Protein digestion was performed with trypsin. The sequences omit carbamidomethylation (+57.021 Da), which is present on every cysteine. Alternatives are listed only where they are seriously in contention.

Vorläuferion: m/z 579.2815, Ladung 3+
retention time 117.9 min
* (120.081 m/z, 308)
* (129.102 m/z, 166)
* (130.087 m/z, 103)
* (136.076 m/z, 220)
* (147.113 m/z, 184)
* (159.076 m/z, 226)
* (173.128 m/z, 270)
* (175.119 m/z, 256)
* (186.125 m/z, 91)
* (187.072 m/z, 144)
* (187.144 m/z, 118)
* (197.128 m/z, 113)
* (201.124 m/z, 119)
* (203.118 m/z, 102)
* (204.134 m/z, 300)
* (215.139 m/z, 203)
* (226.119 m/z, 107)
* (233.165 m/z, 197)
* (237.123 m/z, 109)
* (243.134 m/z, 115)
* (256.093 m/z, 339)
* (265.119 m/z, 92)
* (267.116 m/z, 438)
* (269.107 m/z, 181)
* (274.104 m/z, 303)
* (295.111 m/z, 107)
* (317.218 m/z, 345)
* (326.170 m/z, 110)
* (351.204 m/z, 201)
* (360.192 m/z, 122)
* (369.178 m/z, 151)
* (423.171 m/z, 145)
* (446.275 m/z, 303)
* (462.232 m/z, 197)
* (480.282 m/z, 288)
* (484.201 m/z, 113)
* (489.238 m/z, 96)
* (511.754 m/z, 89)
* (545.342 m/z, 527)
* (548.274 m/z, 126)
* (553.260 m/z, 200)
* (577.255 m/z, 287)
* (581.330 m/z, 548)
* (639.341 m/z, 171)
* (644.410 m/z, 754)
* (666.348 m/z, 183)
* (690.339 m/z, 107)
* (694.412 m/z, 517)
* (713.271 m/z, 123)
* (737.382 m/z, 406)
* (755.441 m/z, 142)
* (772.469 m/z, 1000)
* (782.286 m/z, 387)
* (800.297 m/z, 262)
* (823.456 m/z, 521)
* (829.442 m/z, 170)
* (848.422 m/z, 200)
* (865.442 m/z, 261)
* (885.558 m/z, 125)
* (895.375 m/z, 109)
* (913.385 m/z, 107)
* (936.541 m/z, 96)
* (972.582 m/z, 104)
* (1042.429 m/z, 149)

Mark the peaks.
ion	m/z
y1 +K	147.113
y2 +G	204.134
y3 +L	317.218
y4 +Y	480.282
y5 +T	581.330
y6 +I	694.412
y7 +E	823.456
y8 +L	936.541
b2 +MH	269.107
b4 +SQ	484.201
b6 +ND	713.271
b7 +S	800.297
b8 +L	913.385
b9 +E	1042.429
y1-18	129.102
y1-17	130.087
y2-18	186.125
b7-18	782.286
b8-18	895.375
imm. Y	136.076

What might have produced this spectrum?
* MHSQNDSLEITYLGK, near certain, 99%

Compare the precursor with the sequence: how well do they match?
Calculation gives m/z 579.2822, hence an error of -1.2 ppm.

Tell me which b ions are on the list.
b2, b4, b6, b7, b8 and b9.

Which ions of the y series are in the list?
y1, y2, y3, y4, y5, y6, y7 and y8.

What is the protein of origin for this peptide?
Uncharacterized protein (F7218_05855, A0A0L0Q6R1, Helicobacter pylori), residues 1 to 15.